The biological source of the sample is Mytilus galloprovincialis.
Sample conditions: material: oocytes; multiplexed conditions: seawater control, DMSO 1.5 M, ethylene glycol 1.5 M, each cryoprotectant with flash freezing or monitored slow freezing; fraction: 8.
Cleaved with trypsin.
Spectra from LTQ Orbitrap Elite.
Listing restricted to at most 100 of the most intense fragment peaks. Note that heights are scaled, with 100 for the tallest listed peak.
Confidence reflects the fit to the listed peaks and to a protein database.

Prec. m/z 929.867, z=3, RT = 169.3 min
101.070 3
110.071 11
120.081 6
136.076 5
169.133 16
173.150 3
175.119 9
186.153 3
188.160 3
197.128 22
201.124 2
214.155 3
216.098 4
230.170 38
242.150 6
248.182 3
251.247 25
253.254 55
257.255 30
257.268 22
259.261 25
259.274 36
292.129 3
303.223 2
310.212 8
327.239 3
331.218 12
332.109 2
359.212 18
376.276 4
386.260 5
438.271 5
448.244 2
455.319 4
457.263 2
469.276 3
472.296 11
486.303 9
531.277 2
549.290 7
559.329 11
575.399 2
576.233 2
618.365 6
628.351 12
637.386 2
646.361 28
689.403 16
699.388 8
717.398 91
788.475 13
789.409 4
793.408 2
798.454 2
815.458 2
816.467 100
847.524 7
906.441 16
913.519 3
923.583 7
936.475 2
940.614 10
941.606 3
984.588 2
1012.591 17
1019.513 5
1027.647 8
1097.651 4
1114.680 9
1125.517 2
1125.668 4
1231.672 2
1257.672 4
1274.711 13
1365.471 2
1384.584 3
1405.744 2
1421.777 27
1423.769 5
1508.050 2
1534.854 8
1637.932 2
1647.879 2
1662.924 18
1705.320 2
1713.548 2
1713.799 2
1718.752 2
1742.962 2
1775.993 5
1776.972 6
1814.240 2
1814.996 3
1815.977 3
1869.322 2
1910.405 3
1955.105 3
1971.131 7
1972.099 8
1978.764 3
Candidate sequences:
  [TMT6plex]-ELSSAVPVLQLFC[Carbamidomethyl]SSPK[TMT6plex]PTLR (prob. 99%)
Mods: a TMT 6/10/11-plex tag on the N-terminus, carbamidomethylation on C13 and a TMT 6/10/11-plex tag on K17 | Elemental formula: C120[13C]8H213N29[15N]2O35S | Explained intensity: 62% | Bonds covered: 17 of 20 | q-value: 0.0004 | Protein: Coatomer subunit gamma (MGAL_10B001934, A0A8B6BSR2) | Protein positions: 284-304 | Residues whose order the peaks leave open: P16-K17, P18-L20
Fragment ions: y1 (175.119), y4 (486.303), y6 (940.614), y7 (1027.647), y8 (1114.680), y9 (1274.711), y10 (1421.777), y11 (1534.854), y12 (1662.924), y13 (1775.993), b1 (359.212), b2 (472.296), b3 (559.329), b4 (646.361), b5 (717.398), b6 (816.467), b7 (913.519), b8 (1012.591), b9 (1125.668), y4-NH3 (469.276), y6-NH3 (923.583), y8-NH3 (1097.651), y9-NH3 (1257.672), y15-NH3 (1955.105), b4-H2O (628.351), b5-H2O (699.388), b6-H2O (798.454), a1 (331.218), a4 (618.365), a5 (689.403), a6 (788.475), a8 (984.588), int(VP-CO) (169.133), int(VP) (197.128), int(LS) (201.124), int(LQ-CO) (214.155), int(LQ) (242.150), int(PVL) (310.212), int(PVLQ) (438.271), int(PK[TMT6plex]) (455.319), immonium Q (101.070), immonium F (120.081), tag ion (230.170)